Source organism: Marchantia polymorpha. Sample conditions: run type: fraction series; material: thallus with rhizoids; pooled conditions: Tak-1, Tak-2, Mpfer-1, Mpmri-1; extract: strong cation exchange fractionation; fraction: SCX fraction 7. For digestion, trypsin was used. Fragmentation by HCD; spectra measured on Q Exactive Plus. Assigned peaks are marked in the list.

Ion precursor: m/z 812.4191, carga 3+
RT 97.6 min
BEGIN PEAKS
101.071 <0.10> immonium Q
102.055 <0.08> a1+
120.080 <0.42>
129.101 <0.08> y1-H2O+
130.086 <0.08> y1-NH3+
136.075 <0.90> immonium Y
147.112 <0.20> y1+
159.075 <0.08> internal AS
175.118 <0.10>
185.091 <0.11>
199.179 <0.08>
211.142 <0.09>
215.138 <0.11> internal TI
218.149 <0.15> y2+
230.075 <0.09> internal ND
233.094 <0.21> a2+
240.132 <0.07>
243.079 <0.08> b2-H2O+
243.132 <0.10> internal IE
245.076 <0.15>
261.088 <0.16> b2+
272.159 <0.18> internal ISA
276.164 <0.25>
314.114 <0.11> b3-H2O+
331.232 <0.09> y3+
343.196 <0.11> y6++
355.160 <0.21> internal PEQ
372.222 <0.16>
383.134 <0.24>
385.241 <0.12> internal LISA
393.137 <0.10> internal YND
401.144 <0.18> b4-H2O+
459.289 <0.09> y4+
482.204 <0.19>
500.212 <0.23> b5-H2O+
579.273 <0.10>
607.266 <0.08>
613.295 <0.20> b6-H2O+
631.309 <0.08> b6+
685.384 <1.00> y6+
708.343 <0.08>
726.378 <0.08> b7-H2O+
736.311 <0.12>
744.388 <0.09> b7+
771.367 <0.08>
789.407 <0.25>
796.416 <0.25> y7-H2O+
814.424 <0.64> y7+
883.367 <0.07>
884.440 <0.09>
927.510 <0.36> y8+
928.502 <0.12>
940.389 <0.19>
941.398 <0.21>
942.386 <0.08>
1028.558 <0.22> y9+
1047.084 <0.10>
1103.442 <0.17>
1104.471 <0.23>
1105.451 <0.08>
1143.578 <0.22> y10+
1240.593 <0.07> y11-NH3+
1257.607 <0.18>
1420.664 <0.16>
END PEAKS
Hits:
1. EMASVLISALYNDTIEPEQLAK (99%)
Molecular formula: C107H175N25O37S
Theoretical neutral mass: 2434.2301 Da
Precursor mass error: +2.2 ppm
Intensity explained: 62%
Bond coverage: 12 of 21
Source protein: MI domain-containing protein (AXG93_4343s1630, A0A176VVE9)
Location: 175-196